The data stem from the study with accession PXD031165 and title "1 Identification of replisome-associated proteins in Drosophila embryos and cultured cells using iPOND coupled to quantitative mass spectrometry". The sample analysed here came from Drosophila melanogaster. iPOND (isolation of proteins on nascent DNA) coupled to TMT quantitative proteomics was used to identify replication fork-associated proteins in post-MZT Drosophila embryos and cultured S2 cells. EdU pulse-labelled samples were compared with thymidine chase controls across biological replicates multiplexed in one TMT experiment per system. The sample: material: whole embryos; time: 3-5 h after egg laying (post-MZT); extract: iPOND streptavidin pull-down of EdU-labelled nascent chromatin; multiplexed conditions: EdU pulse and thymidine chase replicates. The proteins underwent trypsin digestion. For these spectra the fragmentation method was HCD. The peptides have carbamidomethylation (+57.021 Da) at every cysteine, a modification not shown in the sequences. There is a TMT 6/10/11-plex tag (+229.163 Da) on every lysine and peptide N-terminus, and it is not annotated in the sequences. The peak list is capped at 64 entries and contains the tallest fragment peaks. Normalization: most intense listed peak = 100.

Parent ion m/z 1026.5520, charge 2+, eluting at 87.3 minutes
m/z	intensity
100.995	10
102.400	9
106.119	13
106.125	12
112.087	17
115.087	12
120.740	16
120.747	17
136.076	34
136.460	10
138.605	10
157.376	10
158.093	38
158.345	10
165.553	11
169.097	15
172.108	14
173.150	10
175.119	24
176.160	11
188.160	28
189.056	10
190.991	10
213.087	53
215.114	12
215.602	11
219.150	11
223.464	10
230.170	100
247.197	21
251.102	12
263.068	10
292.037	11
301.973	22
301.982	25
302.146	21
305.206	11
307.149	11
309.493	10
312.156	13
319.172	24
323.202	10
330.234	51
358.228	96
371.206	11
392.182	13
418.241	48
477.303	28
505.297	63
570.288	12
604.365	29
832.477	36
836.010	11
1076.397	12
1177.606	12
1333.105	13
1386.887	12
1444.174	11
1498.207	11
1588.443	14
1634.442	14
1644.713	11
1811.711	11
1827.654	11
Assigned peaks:
ion	m/z
whole tag	230.170
b1	358.228
b2	505.297
a1	330.234
y4	418.241
y1-NH3	158.093
b5	832.477
Y immonium	136.076
b3	604.365
a2	477.303
y3	319.172
y1	175.119
y3-NH3	302.146
R-NH3 immonium	112.087
PDV internal	312.156
IDY internal	392.182
y2-NH3	215.114
Proposed peptides:
  QFVIDYLNVTPDVSGR, 90%
Chemical formula: C90[13C]4H147N22[15N]O28 | Bonds covered: 7 of 15 | From protein: Retinoblastoma family protein (Rbf, Q24472) | Residues: 706-721 | Neutral mass: 2051.089 Da